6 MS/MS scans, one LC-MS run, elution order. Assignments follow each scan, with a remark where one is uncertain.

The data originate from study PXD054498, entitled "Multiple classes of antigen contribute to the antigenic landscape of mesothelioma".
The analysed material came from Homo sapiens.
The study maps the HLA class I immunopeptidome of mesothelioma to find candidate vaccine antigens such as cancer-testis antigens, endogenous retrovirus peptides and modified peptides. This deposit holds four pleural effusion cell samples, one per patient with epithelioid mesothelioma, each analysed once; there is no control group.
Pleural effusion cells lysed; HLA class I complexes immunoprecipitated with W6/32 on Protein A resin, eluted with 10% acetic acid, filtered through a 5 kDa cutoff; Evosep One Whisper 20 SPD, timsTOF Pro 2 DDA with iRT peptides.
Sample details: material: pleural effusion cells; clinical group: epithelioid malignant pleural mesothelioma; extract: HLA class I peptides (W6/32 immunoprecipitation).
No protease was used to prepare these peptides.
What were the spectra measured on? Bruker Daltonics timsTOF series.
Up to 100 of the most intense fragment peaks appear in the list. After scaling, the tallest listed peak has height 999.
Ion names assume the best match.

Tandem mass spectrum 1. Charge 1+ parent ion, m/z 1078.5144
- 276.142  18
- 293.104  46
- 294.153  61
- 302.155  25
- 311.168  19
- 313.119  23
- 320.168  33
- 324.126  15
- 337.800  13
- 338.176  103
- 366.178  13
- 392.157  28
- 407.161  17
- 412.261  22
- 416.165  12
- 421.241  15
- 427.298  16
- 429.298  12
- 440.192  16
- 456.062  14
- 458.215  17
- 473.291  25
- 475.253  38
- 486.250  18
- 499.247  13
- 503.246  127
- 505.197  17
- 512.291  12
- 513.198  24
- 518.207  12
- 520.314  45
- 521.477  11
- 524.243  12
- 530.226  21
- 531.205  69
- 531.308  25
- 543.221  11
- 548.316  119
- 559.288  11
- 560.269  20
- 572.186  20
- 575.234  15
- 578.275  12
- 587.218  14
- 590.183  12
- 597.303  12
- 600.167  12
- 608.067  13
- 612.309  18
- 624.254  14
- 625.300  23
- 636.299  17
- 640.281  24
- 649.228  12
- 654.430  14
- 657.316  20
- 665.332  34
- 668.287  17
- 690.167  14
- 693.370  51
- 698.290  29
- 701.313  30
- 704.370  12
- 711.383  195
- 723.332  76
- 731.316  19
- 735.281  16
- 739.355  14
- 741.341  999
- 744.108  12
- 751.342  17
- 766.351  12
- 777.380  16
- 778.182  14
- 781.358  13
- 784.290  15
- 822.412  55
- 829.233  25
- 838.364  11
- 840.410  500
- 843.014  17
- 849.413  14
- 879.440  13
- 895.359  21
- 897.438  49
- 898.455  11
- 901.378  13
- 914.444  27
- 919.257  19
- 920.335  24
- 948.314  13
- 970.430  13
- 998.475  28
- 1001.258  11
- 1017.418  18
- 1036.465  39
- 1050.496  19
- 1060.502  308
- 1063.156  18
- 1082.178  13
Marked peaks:
y4+	531.205
y6+	741.341
b3+	338.176
b5+	548.316
b6+	711.383
b7+	840.410
b8+	897.438
y4-H2O+	513.198
y6-H2O+	723.332
b6-H2O+	693.370
b7-H2O+	822.412
b8-H2O+	879.440
a5+	520.314
parent-H2O+	1060.502
PIYE internal	503.246
PIYEG internal	560.269
b8+ iso1	898.455
Best hit: HTVPIYEGY
Reliability: low, 55%
Alternatives: HVTPIYEGY [low, 40%]
The peaks leave doubt about the order of one residue pair.

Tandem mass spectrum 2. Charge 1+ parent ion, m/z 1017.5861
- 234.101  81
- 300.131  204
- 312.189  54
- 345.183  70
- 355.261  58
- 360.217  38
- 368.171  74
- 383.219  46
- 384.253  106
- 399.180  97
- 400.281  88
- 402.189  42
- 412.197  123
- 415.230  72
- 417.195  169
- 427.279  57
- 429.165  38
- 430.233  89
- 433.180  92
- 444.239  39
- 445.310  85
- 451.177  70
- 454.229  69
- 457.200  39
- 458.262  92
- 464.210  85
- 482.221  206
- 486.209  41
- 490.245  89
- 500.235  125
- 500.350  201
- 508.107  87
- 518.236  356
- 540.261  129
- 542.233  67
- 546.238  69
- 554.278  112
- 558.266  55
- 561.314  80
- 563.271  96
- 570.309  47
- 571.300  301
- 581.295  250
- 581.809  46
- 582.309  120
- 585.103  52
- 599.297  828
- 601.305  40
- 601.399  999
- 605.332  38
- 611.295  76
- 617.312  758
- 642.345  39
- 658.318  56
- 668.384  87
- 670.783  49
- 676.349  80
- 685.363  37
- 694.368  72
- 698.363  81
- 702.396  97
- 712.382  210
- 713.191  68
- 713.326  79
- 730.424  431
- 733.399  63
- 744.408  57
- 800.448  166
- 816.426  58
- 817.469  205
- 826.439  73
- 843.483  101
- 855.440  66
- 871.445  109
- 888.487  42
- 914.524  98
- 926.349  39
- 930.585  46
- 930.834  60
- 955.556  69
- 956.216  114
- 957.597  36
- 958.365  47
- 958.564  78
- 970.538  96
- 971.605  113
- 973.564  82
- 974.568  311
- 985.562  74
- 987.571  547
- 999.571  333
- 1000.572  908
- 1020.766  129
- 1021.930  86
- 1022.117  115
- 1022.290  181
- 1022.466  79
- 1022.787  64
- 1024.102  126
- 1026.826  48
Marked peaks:
y4+	500.350
y5+	601.399
y6+	730.424
y7+	817.469
b4+	417.195
b5+	518.236
b6+	617.312
b8+	843.483
y7-NH3+	800.448
b4-H2O+	399.180
b5-H2O+	500.235
b6-H2O+	599.297
b7-H2O+	712.382
a5+	490.245
parent-H2O+	999.571
parent-NH3+	1000.572
Best hit: SISETVILR
Reliability: very high, 99%
Modified residues: none
Error: -7.7 ppm
Protein match: Vigilin (HDLBP, Q00341)

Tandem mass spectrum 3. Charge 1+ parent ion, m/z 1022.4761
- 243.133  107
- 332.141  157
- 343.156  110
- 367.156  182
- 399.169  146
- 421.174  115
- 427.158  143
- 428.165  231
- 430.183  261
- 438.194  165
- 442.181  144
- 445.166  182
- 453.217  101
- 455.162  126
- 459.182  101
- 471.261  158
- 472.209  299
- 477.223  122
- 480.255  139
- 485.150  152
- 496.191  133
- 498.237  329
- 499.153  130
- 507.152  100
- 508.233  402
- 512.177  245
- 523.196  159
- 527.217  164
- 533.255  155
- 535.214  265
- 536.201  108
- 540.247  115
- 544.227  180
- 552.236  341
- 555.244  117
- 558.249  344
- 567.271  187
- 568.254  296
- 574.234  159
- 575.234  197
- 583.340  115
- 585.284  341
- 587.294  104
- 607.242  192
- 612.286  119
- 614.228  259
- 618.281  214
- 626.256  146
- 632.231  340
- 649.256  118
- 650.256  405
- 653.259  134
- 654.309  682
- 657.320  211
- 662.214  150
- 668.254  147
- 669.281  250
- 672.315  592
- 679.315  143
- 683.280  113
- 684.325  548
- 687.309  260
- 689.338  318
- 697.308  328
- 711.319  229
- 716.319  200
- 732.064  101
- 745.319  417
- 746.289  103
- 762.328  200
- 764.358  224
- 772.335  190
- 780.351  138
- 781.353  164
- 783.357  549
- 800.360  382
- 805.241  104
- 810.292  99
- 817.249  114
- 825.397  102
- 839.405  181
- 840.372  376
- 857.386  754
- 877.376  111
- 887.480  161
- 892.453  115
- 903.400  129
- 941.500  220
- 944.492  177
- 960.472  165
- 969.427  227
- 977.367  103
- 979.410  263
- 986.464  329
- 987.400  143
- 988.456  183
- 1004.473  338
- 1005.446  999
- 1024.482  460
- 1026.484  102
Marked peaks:
y4+	438.194
y5+	552.236
y7+	780.351
b2+	243.133
b5+	585.284
b6+	672.315
b7+	800.360
b8+	857.386
y4-NH3+	421.174
y5-NH3+	535.214
y6-H2O+	649.256
y7-H2O+	762.328
b5-H2O+	567.271
b5-NH3+	568.254
b6-H2O+	654.309
b7-NH3+	783.357
b8-NH3+	840.372
parent-H2O+	1004.473
parent-NH3+	1005.446
IDN internal	343.156
IDNS internal	430.183
DNSQ internal	445.166
Best hit: EIIDNSQGF
Reliability: very high, 99%
Modified residues: none
Error: -2.8 ppm
Protein match: Phosphoserine aminotransferase (PSAT1, Q9Y617)

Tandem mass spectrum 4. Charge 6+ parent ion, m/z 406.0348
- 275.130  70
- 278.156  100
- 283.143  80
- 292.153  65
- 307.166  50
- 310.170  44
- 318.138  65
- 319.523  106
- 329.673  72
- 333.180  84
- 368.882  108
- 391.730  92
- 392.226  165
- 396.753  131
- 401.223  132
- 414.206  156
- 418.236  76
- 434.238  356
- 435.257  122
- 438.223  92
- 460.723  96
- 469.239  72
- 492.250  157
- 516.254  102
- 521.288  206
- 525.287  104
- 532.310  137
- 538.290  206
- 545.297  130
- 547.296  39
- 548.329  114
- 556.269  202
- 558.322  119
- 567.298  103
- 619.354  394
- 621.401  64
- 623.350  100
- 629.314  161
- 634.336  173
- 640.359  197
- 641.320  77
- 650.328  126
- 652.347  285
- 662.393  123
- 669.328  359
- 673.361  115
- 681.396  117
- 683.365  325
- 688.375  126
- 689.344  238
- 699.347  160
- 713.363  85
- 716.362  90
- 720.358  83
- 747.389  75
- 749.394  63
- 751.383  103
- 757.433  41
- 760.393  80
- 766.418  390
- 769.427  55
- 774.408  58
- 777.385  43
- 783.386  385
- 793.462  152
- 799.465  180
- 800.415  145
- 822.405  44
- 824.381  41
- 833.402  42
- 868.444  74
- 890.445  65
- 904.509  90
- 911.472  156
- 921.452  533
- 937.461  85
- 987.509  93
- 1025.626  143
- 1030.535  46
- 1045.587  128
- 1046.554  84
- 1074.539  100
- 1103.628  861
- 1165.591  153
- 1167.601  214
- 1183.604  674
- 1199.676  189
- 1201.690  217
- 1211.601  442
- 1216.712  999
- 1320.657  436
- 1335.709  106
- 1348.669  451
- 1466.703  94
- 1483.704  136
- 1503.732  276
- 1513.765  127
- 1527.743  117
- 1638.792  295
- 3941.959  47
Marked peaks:
y2+	278.156
y4+	434.238
y6+	619.354
y6++	310.170
y7+	766.418
b2+	275.130
b5++	329.673
b7++	460.723
b9+	1211.601
b10+	1348.669
b13++	833.402
y3-NH3+	318.138
y5-NH3+	545.297
y7-NH3+	749.394
b3-NH3+	414.206
b5-H2O+	640.359
b5-NH3+	641.320
b8-H2O+	1030.535
b8-NH3++	516.254
b13-H2O++	824.381
a9+	1183.604
a10+	1320.657
Best hit: HHRINFDKYHPGYFGKVGMK
Reliability: high, 90%
Modified residues: none
Error: -21.2 ppm
Protein match: Large ribosomal subunit protein uL15 (RPL27A, P46776)

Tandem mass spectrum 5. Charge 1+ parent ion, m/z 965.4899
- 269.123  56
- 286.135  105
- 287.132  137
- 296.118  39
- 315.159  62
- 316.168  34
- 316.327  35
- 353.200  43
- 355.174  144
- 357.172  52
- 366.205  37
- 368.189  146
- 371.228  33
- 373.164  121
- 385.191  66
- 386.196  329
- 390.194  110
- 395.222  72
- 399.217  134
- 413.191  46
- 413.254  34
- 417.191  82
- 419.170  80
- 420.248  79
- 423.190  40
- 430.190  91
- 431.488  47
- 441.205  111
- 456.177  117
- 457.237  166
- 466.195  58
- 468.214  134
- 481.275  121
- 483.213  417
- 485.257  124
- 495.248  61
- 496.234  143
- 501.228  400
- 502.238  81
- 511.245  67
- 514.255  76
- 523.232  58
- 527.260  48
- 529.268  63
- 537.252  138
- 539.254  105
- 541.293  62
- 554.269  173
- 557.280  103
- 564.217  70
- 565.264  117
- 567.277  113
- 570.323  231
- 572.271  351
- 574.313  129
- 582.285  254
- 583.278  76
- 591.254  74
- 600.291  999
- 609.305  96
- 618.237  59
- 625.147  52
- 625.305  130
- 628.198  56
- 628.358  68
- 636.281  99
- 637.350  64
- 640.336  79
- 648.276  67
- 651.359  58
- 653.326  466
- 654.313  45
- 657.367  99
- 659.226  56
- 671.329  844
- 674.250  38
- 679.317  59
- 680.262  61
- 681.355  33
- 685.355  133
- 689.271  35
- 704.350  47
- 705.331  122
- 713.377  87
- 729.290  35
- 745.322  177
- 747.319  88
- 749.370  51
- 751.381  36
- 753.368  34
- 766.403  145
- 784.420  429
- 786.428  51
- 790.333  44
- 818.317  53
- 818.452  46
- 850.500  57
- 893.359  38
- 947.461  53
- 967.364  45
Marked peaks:
y3+	366.205
y7+	751.381
y8+	850.500
b3+	286.135
b4+	373.164
b5+	501.228
b6+	600.291
b7+	671.329
b8+	784.420
b4-H2O+	355.174
b5-H2O+	483.213
b6-H2O+	582.285
b6-NH3+	583.278
b7-H2O+	653.326
b7-NH3+	654.313
b8-H2O+	766.403
parent-H2O+	947.461
ASQ-H2O internal	269.123
ASQ internal	287.132
SQV internal	315.159
VASQ internal	386.196
b5+ iso1	502.238
Best hit: DVASQVALY
Reliability: very high, 99%
Modified residues: none
Error: -4.1 ppm
Protein match: mRNA-decapping enzyme 1B (DCP1B, Q8IZD4)

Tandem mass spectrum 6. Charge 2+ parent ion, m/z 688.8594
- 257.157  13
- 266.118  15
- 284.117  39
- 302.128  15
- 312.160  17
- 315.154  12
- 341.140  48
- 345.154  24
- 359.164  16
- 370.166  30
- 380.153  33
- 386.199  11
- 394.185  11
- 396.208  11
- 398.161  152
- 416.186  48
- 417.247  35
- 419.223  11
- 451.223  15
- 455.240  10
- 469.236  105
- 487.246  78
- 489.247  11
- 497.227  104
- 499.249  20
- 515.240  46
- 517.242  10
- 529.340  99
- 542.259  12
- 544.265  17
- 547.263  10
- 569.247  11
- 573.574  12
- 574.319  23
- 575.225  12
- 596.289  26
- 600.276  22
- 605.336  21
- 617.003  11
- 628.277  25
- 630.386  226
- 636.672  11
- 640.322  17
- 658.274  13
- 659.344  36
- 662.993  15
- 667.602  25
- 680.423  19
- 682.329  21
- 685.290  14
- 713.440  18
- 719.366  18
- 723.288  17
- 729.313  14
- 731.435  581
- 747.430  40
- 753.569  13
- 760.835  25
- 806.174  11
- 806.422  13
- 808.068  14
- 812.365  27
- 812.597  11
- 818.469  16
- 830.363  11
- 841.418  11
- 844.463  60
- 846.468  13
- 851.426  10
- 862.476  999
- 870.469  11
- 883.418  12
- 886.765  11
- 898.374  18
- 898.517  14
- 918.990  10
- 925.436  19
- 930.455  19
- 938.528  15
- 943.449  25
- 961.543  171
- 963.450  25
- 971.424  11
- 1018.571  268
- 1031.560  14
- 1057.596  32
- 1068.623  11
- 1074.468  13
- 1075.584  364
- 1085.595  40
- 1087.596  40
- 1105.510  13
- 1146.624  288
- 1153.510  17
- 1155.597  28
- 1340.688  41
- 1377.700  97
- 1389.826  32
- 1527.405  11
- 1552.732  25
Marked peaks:
y4+	529.340
y5+	630.386
y6+	731.435
y7+	862.476
y8+	961.543
y9+	1018.571
y10+	1075.584
y11+	1146.624
b3+	302.128
b6+	515.240
y6-H2O+	713.440
y7-H2O+	844.463
y10-H2O+	1057.596
b3-H2O+	284.117
b4-H2O+	341.140
b5-H2O+	398.161
b6-H2O+	497.227
b7-H2O+	628.277
b8-H2O+	729.313
b9-H2O+	830.363
b10-H2O+	943.449
a6+	487.246
GGVM internal	345.154
Best hit: ETAGGVMTTLIQR
Reliability: very high, 99%
Modified residues: none
Error: -6.3 ppm
Protein match: Heat shock 70 kDa protein 6 (HSPA6, P17066)